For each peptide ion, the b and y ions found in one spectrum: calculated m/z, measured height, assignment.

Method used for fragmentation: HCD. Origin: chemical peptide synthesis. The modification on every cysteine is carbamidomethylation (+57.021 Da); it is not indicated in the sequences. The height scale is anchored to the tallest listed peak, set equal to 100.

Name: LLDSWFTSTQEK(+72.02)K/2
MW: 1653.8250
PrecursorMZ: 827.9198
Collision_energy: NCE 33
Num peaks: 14
147.11 15 y1
227.18 39 b2
342.20 20 b3
347.23 38 y2
476.27 13 y3
604.33 9 y4
705.38 17 y5
792.41 52 y6
893.46 83 y7
1040.53 100 y8
1226.61 34 y9
1313.64 24 y10
1428.66 34 y11
1541.75 5 y12

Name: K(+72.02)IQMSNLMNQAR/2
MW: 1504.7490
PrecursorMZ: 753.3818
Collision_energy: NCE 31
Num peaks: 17
175.12 100 y1
246.16 9 y2
314.21 65 b2
374.21 16 y3
442.27 35 b3
467.23 9 y8^2
488.26 18 y4
573.31 1 b4
619.30 18 y5
653.32 6 y11^2
732.38 7 y6
846.43 16 y7
887.47 8 b7
933.46 42 y8
1018.51 4 b8
1064.50 11 y9
1192.56 4 y10

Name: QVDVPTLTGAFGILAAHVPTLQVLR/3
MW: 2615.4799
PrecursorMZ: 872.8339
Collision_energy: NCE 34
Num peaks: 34
175.12 10 y1
228.13 16 b2
288.20 3 y2
343.16 43 b3
387.27 2 y3
442.23 7 b4
515.33 2 y4
531.82 2 y9^2
628.41 2 y5
659.40 1 y12^2
715.95 2 y13^2
729.46 3 y6
744.46 2 y14^2
817.99 6 y15^2
826.51 100 y7
853.51 3 y16^2
882.02 7 y17^2
925.58 25 y8
932.54 9 y18^2
989.09 6 y19^2
1039.61 3 y20^2
1062.64 34 y9
1088.14 22 y21^2
1133.68 33 y10
1137.67 1 y22^2
1195.18 2 y23^2
1204.72 36 y11
1317.80 38 y12
1430.88 6 y13
1487.91 21 y14
1634.97 14 y15
1706.01 2 y16
1763.03 9 y17
1864.08 5 y18

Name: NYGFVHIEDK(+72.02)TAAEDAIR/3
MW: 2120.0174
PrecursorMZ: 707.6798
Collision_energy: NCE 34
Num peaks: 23
175.12 46 y1
278.11 23 b2
288.20 10 y2
335.14 8 b3
359.24 47 y3
474.27 33 y4
603.31 52 y5
674.35 100 y6
718.33 6 b6
745.38 90 y7
770.88 33 y13^2
820.42 5 y14^2
831.41 8 b7
846.43 56 y8
922.46 29 y16^2
960.46 5 b8
1046.55 20 y9
1075.48 15 b9
1161.57 23 y10
1290.62 52 y11
1376.65 4 b11
1403.70 36 y12
1540.76 11 y13

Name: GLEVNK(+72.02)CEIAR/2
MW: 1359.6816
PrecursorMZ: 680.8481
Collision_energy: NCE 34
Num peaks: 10
171.11 100 b2
175.12 32 y1
246.16 34 y2
300.16 60 b3
359.24 24 y3
399.22 6 b4
488.28 25 y4
513.27 2 b5
713.38 4 b6
1002.46 21 b8

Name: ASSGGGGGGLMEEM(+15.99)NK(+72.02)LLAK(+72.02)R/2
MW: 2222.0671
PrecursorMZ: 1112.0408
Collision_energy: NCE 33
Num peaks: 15
159.08 3 b2
175.12 50 y1
375.24 44 y2
446.27 100 y3
559.36 66 y4
588.24 5 b9
672.44 52 y5
701.32 8 b10
872.56 20 y6
986.60 27 y7
1133.63 20 y8
1262.68 18 y9
1391.72 30 y10
1522.76 24 y11
1635.84 6 y12

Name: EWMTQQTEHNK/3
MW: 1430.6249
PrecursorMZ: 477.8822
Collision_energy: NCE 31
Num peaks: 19
131.08 15 y2^2
147.11 90 y1
261.16 54 y2
264.13 1 y4^2
314.66 6 y5^2
316.13 13 b2
398.21 20 y3
442.71 18 y7^2
447.17 4 b3
493.24 100 y8^2
527.26 31 y4
548.22 1 b4
558.76 82 y9^2
628.30 49 y5
651.80 3 y10^2
676.28 1 b5
756.36 49 y6
884.42 19 y7
985.47 15 y8

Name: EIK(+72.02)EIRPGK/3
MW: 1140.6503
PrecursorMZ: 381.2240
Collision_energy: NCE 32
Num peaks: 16
147.11 24 y1
151.10 1 y3^2
204.13 3 y2
229.15 20 y4^2
243.13 3 b2
285.69 43 y5^2
286.65 1 b4^2
301.19 29 y3
350.21 41 y6^2
443.25 2 b3
450.27 100 y7^2
457.29 16 y4
506.81 7 y8^2
570.37 24 y5
699.41 17 y6
899.53 1 y7

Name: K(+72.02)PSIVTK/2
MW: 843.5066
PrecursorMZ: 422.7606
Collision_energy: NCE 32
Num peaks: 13
147.11 70 y1
248.16 28 y2
298.18 21 b2
299.18 5 b5^2
322.70 23 y6^2
347.23 13 y3
385.21 6 b3
460.31 3 y4
498.29 15 b4
547.34 20 y5
597.36 11 b5
644.40 100 y6
698.41 2 b6

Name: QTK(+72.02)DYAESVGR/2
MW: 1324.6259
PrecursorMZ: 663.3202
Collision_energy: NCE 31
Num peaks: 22
175.12 20 y1
230.11 16 b2
232.14 48 y2
331.21 16 y3
391.20 2 y7^2
418.24 73 y4
430.23 7 b3
448.71 1 y8^2
454.70 1 b7^2
545.26 4 b4
547.28 53 y5
548.77 8 y9^2
599.29 6 y10^2
618.32 100 y6
708.32 3 b5
779.36 1 b6
781.38 80 y7
896.41 92 y8
1094.50 1 b9
1096.53 50 y9
1151.52 1 b10
1197.57 6 y10

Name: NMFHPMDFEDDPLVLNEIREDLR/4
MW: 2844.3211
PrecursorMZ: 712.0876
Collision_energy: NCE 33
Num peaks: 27
175.12 9 y1
246.09 5 b2
288.20 100 y2
393.16 3 b3
401.23 7 y6^2
403.23 2 y3
489.62 13 y12^3
522.78 4 y8^2
530.22 15 b4
579.32 24 y9^2
628.85 41 y10^2
685.39 27 y11^2
690.26 1 b11^2
733.92 86 y12^2
758.31 2 b6
791.43 14 y13^2
848.95 20 y14^2
873.34 12 b7
913.47 7 y15^2
987.00 4 y16^2
1020.41 11 b8
1044.52 2 y17^2
1044.54 2 y8
1149.45 3 b9
1158.56 10 y19^2
1264.48 3 b10
1379.50 12 b11